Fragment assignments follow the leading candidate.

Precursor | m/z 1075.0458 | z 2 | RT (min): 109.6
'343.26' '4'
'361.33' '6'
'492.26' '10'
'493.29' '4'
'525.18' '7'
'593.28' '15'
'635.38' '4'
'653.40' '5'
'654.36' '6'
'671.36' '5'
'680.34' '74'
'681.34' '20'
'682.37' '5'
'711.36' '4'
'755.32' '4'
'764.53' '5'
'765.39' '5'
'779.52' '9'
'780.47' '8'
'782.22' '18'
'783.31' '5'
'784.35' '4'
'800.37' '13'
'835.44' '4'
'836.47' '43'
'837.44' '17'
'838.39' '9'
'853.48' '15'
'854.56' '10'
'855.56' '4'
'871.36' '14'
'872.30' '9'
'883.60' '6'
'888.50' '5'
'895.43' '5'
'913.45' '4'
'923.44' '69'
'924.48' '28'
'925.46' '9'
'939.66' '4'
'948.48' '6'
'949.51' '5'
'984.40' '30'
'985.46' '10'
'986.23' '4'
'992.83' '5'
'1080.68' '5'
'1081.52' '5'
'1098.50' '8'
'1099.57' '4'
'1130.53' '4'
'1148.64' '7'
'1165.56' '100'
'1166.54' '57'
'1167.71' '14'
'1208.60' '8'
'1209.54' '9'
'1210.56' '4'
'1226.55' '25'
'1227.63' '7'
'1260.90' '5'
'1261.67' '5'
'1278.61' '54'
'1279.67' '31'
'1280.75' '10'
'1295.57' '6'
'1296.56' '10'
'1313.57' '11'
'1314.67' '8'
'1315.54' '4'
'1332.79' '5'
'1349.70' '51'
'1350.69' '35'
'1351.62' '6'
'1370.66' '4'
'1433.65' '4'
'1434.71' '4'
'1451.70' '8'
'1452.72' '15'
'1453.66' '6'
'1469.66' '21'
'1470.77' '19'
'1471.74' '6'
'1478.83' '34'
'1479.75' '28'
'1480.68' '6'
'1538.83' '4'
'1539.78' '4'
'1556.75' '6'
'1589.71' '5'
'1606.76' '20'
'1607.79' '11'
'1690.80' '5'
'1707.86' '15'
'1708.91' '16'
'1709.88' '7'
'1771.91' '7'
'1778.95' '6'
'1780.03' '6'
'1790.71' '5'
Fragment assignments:
* 361.33 = y3 +TLK
* 492.26 = y4 +M
* 593.28 = y5 +T
* 680.34 = y6 +S
* 779.52 = y7 +V
* 836.47 = y8 +G
* 923.44 = y9 +S
* 1165.56 = y11 +NQ
* 1278.61 = y12 +L
* 1349.70 = y13 +A
* 1478.83 = y14 +E
* 1606.76 = y15 +Q
* 1707.86 = y16 +T
* 1778.95 = y17 +A
* 671.36 = b7
* 800.37 = b8 +E
* 871.36 = b9 +A
* 984.40 = b10 +L
* 1098.50 = b11 +N
* 1226.55 = b12 +Q
* 1313.57 = b13 +S
* 1370.66 = b14 +G
* 1469.66 = b15 +V
* 1556.75 = b16 +S
* 1589.71 = y15-NH3
* 1690.80 = y16-NH3
* 525.18 = b6-H2O
* 653.40 = b7-H2O
* 654.36 = b7-NH3
* 782.22 = b8-H2O
* 853.48 = b9-H2O
* 1081.52 = b11-NH3
* 1208.60 = b12-H2O
* 1209.54 = b12-NH3
* 1295.57 = b13-H2O
* 1296.56 = b13-NH3
* 1451.70 = b15-H2O
* 1452.72 = b15-NH3
* 1538.83 = b16-H2O
* 1539.78 = b16-NH3
* 493.29 = y4 13C
* 681.34 = y6 13C
* 837.44 = y8 13C
* 872.30 = b9 13C
* 924.48 = y9 13C
* 985.46 = b10 13C
* 1099.57 = b11 13C
* 1166.54 = y11 13C
* 1210.56 = b12-NH3 13C
* 1227.63 = b12 13C
* 1279.67 = y12 13C
* 1314.67 = b13 13C
* 1350.69 = y13 13C
* 1453.66 = b15-NH3 13C
* 1470.77 = b15 13C
* 1479.75 = y14 13C
* 1607.79 = y15 13C
* 1708.91 = y16 13C
* 1780.03 = y17 13C
Candidate sequences: {"AEGLATQEALNQSGVSTMTLK": 0.99}
PTMs: none
Molecular formula: C89H153N25O34S
Calculated mass: 2148.0732 Da
Error: +1.8 ppm
Share of listed intensity explained: 83%
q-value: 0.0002
Protein match: Glucose-6-phosphate isomerase (B9G79_14760, A0A1Z3NBC0)
Location: 334-354
Order taken from the database: A1-L4, T19-K21

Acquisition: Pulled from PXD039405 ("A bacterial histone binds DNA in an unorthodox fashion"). Recorded for this sample: organism: Bdellovibrio bacteriovorus; material: cells; extract: sucrose gradient top fraction (soluble cytosolic proteins); method: LTQ Orbitrap Velos, CID, 120 min stepped gradient. Enzymatic digestion was performed using trypsin. How were the ions fragmented? By CID. MS2 resolution: low (0.5 m/z tolerance).